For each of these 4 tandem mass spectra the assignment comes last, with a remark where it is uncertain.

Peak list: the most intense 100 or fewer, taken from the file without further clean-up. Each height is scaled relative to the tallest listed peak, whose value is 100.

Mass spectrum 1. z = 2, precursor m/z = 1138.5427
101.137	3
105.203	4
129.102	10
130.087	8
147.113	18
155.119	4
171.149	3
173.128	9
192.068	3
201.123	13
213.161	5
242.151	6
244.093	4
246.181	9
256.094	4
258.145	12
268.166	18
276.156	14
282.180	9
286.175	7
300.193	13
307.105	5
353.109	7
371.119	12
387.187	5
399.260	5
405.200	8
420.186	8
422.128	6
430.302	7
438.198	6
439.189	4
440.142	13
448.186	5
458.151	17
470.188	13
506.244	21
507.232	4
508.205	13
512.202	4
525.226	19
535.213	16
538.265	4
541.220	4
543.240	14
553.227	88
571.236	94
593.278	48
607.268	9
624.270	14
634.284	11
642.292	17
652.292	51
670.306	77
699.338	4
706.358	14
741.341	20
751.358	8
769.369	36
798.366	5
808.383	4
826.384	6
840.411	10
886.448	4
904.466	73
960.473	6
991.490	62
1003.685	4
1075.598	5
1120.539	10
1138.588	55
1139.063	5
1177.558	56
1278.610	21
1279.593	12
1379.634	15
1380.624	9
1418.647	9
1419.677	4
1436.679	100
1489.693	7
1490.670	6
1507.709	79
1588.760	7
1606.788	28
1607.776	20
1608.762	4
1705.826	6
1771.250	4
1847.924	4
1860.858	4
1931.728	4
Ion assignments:
| m/z | ion |
|---|---|
| 129.102 | y1-H2O |
| 130.087 | y1-NH3 |
| 147.113 | y1 |
| 173.128 | internal SL-CO |
| 201.123 | internal SL |
| 213.161 | internal LV |
| 256.094 | b3 |
| 258.145 | y2-H2O |
| 276.156 | y2 |
| 282.180 | internal SLV-H2O |
| 300.193 | internal SLV |
| 353.109 | b4-H2O |
| 371.119 | b4 |
| 387.187 | y3-H2O |
| 399.260 | internal SLVV |
| 405.200 | y3 |
| 440.142 | b5-H2O |
| 458.151 | b5 |
| 506.244 | y4 |
| 543.240 | a6 |
| 553.227 | b6-H2O |
| 571.236 | b6 |
| 593.278 | y5 |
| 652.292 | b7-H2O |
| 670.306 | b7 |
| 706.358 | y6 |
| 751.358 | b8-H2O |
| 769.369 | b8 |
| 840.411 | b9 |
| 886.448 | y8-H2O |
| 904.466 | y8 |
| 991.490 | y9 |
| 1120.539 | y10 |
| 1177.558 | y11 |
| 1278.610 | y12 |
| 1379.634 | y13 |
| 1418.647 | y14-H2O |
| 1436.679 | y14 |
| 1489.693 | y15-H2O |
| 1490.670 | y15-NH3 |
| 1507.709 | y15 |
| 1588.760 | y16-H2O |
| 1606.788 | y16 |
| 1705.826 | y17 |
Interpretation: N[Ammonia-loss]GTDSLVVAGTTGESPTLSTEEK
Reliability: 0.70
Competing matches: something else, probability 0.30

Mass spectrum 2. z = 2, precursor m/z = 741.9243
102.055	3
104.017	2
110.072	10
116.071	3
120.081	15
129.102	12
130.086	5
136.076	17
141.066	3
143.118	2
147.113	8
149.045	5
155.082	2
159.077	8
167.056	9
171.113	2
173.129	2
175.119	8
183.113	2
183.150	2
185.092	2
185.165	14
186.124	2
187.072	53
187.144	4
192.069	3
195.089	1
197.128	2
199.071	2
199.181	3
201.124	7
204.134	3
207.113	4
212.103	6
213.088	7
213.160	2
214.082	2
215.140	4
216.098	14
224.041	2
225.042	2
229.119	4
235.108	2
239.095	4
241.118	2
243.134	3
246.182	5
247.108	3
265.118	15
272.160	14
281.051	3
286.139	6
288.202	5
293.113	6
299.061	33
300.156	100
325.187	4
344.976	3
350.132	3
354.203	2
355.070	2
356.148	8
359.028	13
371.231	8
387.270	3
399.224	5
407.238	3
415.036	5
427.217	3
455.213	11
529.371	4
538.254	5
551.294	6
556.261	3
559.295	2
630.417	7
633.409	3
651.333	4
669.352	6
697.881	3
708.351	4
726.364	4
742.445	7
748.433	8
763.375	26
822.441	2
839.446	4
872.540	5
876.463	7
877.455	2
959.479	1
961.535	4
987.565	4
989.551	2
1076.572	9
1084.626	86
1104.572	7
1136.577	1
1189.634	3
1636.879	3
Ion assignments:
| m/z | ion |
|---|---|
| 102.055 | immonium E |
| 129.102 | y1-H2O |
| 130.086 | y1-NH3 |
| 147.113 | y1 |
| 159.077 | a2 |
| 187.072 | b2 |
| 246.182 | y2 |
| 272.160 | a3 |
| 300.156 | b3 |
| 356.148 | internal PDE[Methyl] |
| 371.231 | a4 |
| 399.224 | b4 |
| 455.213 | internal VPDE[Methyl] |
| 529.371 | y5 |
| 556.261 | internal PDE[Methyl]VT |
| 630.417 | y6 |
| 872.540 | y8 |
| 987.565 | y9 |
| 1084.626 | y10 |
Interpretation: GELVPDE[Methyl]VTIGIVK
Reliability: 0.85
Competing matches: something else, probability 0.15

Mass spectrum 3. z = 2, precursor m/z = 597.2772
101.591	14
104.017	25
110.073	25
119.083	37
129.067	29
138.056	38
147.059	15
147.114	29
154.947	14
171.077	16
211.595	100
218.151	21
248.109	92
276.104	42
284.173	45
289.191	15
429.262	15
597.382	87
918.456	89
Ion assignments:
| m/z | ion |
|---|---|
| 147.114 | y1 |
| 218.151 | y2 |
| 248.109 | a2 |
| 276.104 | b2 |
| 289.191 | y3 |
| 918.456 | y9 |
Interpretation: TC[+71.0371]TDQDVAAAK
Reliability: 0.80
Competing matches: something else, probability 0.20

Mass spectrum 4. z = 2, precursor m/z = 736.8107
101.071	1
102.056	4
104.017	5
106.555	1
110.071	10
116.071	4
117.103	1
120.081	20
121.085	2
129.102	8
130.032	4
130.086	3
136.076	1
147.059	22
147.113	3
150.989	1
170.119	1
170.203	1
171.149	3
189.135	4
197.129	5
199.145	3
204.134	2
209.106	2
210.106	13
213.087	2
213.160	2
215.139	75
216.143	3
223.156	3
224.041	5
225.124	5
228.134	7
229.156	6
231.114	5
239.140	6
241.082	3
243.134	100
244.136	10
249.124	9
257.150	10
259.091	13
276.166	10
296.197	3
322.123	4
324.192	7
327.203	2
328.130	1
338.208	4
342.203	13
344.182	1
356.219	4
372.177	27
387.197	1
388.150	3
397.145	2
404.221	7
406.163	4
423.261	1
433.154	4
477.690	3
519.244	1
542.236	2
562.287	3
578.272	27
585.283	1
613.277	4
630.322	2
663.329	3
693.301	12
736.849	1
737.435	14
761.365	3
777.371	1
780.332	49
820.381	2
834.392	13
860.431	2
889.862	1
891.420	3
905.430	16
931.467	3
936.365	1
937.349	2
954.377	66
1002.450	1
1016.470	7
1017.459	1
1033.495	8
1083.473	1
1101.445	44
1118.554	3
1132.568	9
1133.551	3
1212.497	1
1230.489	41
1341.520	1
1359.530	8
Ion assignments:
| m/z | ion |
|---|---|
| 101.071 | immonium Q |
| 102.056 | immonium E |
| 120.081 | immonium F |
| 121.085 | immonium F 13C |
| 189.135 | y1 |
| 215.139 | a2 |
| 216.143 | a2 13C |
| 225.124 | b2-H2O |
| 241.082 | internal EE-H2O |
| 243.134 | b2 |
| 244.136 | b2 13C |
| 259.091 | internal EE |
| 276.166 | y2 |
| 322.123 | internal FC[+71.0371] |
| 344.182 | a3 |
| 372.177 | b3 |
| 387.197 | y3-NH3 |
| 388.150 | internal EEF-H2O |
| 404.221 | y3 |
| 406.163 | internal EEF |
| 477.690 | y7++ |
| 519.244 | b4 |
| 578.272 | y4 |
| 936.365 | y7-H2O |
| 937.349 | y7-NH3 |
| 954.377 | y7 |
| 1101.445 | y8 |
| 1230.489 | y9 |
| 1341.520 | y10-H2O |
| 1359.530 | y10 |
Interpretation: IEEFC[+71.0371]SDC[+71.0371]QSR[+14.0157]
Reliability: 0.40
Competing matches: something else, probability 0.60

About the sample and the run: The specimen is from Bacillus subtilis subsp. subtilis str. 168. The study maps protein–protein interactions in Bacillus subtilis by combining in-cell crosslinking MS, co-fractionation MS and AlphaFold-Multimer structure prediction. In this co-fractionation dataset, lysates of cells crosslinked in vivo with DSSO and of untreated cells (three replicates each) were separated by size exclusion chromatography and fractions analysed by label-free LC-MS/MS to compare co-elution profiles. B. subtilis 168 cells crosslinked in cell with DSSO or untreated, lysed, native size-exclusion co-fractionation, trypsin digestion, C18 cleanup; label-free LC-MS/MS on Q Exactive HF with Ultimate 3000, 90 min gradient; MaxQuant peak lists. Protease used: trypsin.